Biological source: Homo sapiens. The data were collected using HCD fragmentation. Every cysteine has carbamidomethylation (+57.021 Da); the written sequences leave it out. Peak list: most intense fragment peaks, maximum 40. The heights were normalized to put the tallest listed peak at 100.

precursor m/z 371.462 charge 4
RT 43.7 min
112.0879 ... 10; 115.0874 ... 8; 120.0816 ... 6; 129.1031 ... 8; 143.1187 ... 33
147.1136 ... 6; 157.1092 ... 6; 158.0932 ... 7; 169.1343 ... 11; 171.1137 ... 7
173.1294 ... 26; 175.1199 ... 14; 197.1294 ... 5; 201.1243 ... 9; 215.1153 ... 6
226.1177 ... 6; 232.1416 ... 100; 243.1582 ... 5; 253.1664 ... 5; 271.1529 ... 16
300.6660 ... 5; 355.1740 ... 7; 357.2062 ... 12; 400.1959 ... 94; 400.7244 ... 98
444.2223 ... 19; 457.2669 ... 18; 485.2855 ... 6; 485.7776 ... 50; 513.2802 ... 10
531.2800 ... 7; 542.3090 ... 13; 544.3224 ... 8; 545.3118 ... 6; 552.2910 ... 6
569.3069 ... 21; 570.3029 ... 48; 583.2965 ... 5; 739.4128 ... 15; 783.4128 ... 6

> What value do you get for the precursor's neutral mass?
Subtract 1.00728 from the m/z and multiply the result by 4: 1481.819 Da.

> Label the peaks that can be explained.
175.1199 y1 +R | 232.1416 y2 +G | 444.2223 y4 +PD | 300.6660 y5(2+) +R | 357.2062 y6(2+) +L | 400.7244 y7(2+) +S | 457.2669 y8(2+) +I | 485.7776 y9(2+) +G | 271.1529 b3 +RGG | 400.1959 b4 +E | 513.2802 b5 +L | 570.3029 b6 +G | 157.1092 y1-H2O | 158.0932 y1-NH3 | 215.1153 y2-NH3 | 583.2965 y5-NH3 | 783.4128 y7-NH3 | 552.2910 b6-H2O | 243.1582 a3 | 485.2855 a5 | 542.3090 a6 | 143.1187 internal-LG-CO | 171.1137 internal-LG | 173.1294 internal-IS-CO | 201.1243 internal-IS | 112.0879 immonium R-NH3

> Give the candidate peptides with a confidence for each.
RGGELGISLRPDGR
Conf.: 99%
Next best: nothing close

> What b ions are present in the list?
b3, b4, b5 and b6.

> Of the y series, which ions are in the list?
y1, y2, y4, y5, y6, y7, y8 and y9.